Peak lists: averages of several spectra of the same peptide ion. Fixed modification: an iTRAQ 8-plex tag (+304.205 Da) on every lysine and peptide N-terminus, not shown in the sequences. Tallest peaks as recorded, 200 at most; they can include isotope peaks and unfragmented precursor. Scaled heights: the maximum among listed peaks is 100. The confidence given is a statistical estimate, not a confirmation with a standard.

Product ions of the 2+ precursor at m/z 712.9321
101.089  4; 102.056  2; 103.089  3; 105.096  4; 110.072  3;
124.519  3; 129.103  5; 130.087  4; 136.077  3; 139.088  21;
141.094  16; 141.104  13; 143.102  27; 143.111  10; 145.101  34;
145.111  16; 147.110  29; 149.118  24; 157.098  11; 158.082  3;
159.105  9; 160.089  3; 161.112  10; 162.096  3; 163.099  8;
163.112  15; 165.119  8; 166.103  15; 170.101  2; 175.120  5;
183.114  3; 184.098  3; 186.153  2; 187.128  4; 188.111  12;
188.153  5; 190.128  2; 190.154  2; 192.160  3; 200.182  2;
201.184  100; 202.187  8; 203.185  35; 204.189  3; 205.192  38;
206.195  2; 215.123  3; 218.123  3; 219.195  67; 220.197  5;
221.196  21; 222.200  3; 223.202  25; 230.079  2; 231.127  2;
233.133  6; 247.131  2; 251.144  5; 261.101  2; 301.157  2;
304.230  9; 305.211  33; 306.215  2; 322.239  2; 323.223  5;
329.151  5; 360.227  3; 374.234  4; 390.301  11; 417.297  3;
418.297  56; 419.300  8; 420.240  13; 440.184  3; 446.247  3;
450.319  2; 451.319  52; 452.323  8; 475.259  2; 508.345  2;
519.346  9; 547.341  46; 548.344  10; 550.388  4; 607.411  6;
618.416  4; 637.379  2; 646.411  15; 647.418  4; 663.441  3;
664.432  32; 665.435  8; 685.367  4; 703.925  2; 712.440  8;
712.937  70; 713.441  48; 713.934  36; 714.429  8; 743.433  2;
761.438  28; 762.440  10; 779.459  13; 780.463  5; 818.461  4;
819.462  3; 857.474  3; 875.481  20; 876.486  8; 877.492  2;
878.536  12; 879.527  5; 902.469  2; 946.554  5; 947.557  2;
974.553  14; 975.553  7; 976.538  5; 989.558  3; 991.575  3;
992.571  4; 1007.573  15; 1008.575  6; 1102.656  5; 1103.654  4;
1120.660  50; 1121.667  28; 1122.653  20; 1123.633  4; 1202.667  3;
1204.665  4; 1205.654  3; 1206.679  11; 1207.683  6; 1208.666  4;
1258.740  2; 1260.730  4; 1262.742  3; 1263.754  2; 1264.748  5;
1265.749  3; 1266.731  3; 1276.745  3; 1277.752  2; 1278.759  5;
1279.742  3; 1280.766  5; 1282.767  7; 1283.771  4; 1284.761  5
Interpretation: LEVDGGVK
Conf.: 99%
Mods: only the fixed ones | Elemental formula: C49[13C]14H109N15[15N]2O19 | Explained intensity: 40%
Peak identities: immonium E 102.056, int DGG 230.079, whole tag 305.211, whole tag iso1 306.215, int VDGG 329.151, a1 390.301, b1 418.297, b1 iso1 419.300, y1 451.319, y1 iso1 452.323, a2 519.346, b2 547.341, b2 iso1 548.344, y2 550.388, y3 607.411, a3 618.416, b3 646.411, b3 iso1 647.418, y4 664.432, y4 iso1 665.435, precursor-H2O 2+ 703.925, precursor 2+ 712.937, precursor 2+ iso1 713.441, precursor 2+ iso2 713.934, precursor 2+ iso3 714.429, b4-H2O 743.433, b4 761.438, b4 iso1 762.440, y5 779.459, y5 iso1 780.463, b5 818.461, b5 iso1 819.462, b6-H2O 857.474, b6 875.481, b6 iso1 876.486, b6 iso2 877.492, y6 878.536, y6 iso1 879.527, a7 946.554, a7 iso1 947.557, b7 974.553, b7 iso1 975.553, y7-H2O 989.558, y7 1007.573, y7 iso1 1008.575

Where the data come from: Species sampled: Escherichia coli. Fragmentation used: HCD.